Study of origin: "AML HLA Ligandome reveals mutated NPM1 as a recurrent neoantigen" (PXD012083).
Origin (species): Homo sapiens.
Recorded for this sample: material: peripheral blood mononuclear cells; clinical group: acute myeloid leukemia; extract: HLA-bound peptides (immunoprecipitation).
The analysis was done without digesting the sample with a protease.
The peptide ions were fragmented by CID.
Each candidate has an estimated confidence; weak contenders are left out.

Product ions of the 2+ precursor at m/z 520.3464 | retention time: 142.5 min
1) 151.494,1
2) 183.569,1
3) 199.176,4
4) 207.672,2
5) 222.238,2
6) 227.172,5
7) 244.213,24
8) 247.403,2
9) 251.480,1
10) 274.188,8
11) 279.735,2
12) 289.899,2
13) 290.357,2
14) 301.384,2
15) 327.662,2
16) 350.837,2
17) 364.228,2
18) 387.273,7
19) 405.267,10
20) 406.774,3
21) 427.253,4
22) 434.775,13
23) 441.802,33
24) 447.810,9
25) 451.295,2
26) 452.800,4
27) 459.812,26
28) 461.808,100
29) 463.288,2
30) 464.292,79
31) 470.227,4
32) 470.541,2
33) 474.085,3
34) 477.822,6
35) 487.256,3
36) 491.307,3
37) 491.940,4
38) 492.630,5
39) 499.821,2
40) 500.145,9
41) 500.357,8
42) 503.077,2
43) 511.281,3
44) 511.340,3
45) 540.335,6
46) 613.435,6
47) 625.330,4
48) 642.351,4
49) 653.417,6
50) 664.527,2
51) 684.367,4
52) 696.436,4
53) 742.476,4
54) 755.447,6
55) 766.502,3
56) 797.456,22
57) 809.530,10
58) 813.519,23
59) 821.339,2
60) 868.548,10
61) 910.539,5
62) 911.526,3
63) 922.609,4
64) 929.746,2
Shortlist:
1. ILAELLLRV - confident
Calculated mass: 1038.6801 Da
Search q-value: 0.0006
From protein: Cyclin-dependent kinase 7 (CDK7, P50613)
Protein positions: 202-210
Organism: Homo sapiens
Measured neutral mass: 1038.678 Da
Stretches of unproven order: none
Matched peaks:
227.172: b2+
274.188: y2+
387.273: y3+
427.253: b4+
452.800: b8-H2O++
461.808: b8++
500.357: y4+
511.340: prec-H2O++
540.335: b5+
613.435: y5+
653.417: b6+
742.476: y6+
766.502: b7+
813.519: y7+
922.609: b8+